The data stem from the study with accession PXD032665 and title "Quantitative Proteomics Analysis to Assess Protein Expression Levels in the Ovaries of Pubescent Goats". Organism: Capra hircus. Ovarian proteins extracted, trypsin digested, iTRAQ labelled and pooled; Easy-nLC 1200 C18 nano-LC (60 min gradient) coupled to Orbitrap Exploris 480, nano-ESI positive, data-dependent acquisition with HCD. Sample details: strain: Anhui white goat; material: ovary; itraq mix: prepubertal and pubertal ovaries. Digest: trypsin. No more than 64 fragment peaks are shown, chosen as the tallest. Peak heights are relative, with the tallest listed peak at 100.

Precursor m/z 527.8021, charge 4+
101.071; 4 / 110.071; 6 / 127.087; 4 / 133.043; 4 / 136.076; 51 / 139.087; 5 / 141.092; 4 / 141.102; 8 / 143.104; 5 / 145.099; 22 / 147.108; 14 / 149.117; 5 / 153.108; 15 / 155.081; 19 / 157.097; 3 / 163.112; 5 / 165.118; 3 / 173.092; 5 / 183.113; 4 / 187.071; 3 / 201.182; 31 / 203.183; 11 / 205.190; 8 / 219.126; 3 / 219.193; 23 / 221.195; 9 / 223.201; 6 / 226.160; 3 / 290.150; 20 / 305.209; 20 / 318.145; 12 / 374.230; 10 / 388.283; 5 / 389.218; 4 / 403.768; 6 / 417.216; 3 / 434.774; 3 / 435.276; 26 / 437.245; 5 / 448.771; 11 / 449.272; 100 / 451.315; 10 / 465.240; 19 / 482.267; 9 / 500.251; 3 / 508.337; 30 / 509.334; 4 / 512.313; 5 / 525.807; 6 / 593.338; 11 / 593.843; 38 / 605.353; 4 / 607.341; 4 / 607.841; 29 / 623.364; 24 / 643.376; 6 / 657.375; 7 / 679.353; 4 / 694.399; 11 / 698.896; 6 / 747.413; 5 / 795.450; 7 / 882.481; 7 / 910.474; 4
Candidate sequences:
1) [+304.2054]-C[+57.0215]K[+304.2054]PGYVTADGK[+304.2054], very strong, 99%
Molecular formula: C72[13C]21H154N23[15N]3O26S | Mass error: -3.4 ppm | Share of listed intensity explained: 49% | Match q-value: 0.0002 | Source protein: Complement factor H (CFH, A0A452FF76) | Residues: 475-485 | Stretches of unproven order: P3-Y5
Labelled peaks: 127.087 int. PG-CO; 133.043 immonium C(cam); 136.076 immonium Y; 155.081 int. PG; 173.092 int. TA; 187.071 int. AD; 226.160 y1++; 305.209 cleaved tag; 318.145 int. PGY; 389.218 y5-H2O++; 437.245 a1; 449.272 b2++; 451.315 y1; 465.240 b1; 508.337 y2; 605.353 y3-H2O; 607.841 b5++; 623.364 y3; 657.375 b6++; 694.399 y4; 698.896 b7-H2O++; 795.450 y5